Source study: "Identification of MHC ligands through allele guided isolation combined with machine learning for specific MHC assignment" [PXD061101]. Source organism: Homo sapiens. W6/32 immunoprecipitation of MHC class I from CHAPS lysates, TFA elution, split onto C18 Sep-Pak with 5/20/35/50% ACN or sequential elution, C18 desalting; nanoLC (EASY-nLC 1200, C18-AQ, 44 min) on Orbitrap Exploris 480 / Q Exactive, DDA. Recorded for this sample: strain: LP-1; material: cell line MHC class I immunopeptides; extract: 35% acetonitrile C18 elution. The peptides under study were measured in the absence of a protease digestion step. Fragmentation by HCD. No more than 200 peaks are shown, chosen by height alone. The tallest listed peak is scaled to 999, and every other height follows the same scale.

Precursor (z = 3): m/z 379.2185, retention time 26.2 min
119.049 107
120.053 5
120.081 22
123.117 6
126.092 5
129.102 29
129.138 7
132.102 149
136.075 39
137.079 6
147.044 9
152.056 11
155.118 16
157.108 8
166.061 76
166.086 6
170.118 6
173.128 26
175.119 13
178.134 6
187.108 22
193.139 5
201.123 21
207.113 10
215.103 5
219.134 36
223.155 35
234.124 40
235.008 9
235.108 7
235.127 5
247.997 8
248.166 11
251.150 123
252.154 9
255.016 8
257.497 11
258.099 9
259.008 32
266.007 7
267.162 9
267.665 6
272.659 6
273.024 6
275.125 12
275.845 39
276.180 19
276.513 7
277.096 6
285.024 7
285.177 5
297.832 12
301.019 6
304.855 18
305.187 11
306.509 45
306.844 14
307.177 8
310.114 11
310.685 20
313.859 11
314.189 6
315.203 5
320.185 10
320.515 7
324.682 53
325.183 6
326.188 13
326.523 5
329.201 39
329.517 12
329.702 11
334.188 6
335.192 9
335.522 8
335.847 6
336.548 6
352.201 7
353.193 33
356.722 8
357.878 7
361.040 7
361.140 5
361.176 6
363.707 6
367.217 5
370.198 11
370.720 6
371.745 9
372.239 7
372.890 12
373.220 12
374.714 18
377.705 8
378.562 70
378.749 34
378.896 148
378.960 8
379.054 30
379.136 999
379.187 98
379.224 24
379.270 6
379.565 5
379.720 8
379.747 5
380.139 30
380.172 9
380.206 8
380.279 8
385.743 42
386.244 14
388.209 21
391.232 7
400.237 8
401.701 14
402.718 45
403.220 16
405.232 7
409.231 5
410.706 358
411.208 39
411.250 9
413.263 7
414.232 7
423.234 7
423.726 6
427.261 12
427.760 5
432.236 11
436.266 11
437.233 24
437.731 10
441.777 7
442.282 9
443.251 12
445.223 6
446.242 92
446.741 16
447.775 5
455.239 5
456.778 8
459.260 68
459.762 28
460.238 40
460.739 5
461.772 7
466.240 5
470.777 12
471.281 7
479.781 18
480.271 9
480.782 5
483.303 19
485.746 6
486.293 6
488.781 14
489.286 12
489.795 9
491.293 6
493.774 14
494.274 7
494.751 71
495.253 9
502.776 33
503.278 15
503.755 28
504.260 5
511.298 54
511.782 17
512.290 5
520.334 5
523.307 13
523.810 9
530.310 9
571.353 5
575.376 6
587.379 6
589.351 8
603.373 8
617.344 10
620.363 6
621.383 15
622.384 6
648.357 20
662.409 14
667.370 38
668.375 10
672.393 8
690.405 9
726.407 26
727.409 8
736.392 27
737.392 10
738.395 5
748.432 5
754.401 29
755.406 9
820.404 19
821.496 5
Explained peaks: 132.102 [y1 +L] | 219.134 [y2 +S] | 748.432 [y6] | 443.251 [y7^2 +H] | 511.782 [y8^2 +H] | 251.150 [b2 +IH] | 388.209 [b3 +H] | 329.201 [b5^2 +IR] | 385.743 [b6^2 +L] | 459.260 [b7^2 +M[+15.9949]] | 502.776 [b8^2 +S] | 201.123 [y2-18] | 571.353 [y5-64] | 617.344 [y5-18] | 821.496 [y7-64] | 411.250 [y7-64^2] | 479.781 [y8-64^2] | 370.198 [b3-18] | 493.774 [b8-18^2] | 223.155 [a2] | 504.260 [int RLM[+15.9949]S] | 520.334 [int HIRL] | 530.310 [int IRLM[+15.9949]] | 252.154 [b2 M+1] | 329.702 [b5^2 M+1] | 386.244 [b6^2 M+1] | 459.762 [b7^2 M+1] | 494.274 [b8-18^2 M+1] | 503.278 [b8^2 M+1]
Candidate peptides:
#1 IHHIRLM[+15.9949]SL, probability 0.99
Mods: oxidation on M7
Chemical formula: C50H86N16O12S
Precursor error: +0.4 ppm
Explained intensity: 16%
Order not shown by the fragments: I4-R5